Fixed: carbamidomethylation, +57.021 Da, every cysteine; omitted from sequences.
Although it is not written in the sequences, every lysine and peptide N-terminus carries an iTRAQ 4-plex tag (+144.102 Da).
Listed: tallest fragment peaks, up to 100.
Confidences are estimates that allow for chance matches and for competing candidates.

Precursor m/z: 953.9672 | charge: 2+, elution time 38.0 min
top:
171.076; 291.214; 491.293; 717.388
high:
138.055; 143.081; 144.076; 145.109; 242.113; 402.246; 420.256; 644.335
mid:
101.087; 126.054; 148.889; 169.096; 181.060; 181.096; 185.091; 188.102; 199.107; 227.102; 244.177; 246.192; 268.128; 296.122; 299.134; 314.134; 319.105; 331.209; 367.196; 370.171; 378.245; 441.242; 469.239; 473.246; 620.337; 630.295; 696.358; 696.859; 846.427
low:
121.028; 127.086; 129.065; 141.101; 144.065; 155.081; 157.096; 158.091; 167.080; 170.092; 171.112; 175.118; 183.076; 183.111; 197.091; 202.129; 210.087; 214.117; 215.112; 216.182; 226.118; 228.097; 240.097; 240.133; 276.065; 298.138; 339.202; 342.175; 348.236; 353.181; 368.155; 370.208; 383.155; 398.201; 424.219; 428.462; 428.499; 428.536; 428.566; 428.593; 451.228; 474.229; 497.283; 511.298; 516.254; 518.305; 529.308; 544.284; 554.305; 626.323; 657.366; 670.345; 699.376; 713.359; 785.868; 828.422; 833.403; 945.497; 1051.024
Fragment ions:
  291.214 y1 +K
  420.256 y2 +E
  491.293 y3 +A
  620.337 y4 +E
  717.388 y5 +P
  846.427 y6 +E
  945.497 y7 +V
  244.177 b1 +V
  331.209 b2 +S
  529.308 b4 +PT
  644.335 b5 +D
  402.246 y2-H2O
  699.376 y5-H2O
  828.422 y6-H2O
  511.298 b4-H2O
  626.323 b5-H2O
  216.182 a1
  296.122 internal-PTD-H2O
  298.138 internal-PEA
  314.134 internal-PTD
  319.105 internal-CSA
  145.109 cleaved tag
Putative peptide: VSPTDCSAVEPEAEK (0.99)
Elemental formula: C74[13C]6H131N19[15N]2O30S; Calculated monoisotopic mass: 1905.9233 Da; Matched intensity: 44%; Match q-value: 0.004; Protein match: Histidine-rich glycoprotein (HRG, P04196); Taxon: Homo sapiens; Observed mass: 1905.920 Da; Order taken from the database: P3-T4, C6-A8

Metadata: The sample analysed here came from Homo sapiens. The study examines the proteomic basis of intracranial aneurysm formation, rupture and subsequent cerebral vasospasm. Pooled brain vessel tissue and serum from three patient subgroups with intracranial aneurysm and a control group without cerebrovascular disorder were compared by iTRAQ labelling, with each run holding all four groups. Conditions of this sample: material: brain vessel tissue; groups in itraq mix: control and three intracranial aneurysm subgroups (pooled). Proteins were digested with trypsin. Recorded with HCD fragmentation (instrument: LTQ Orbitrap).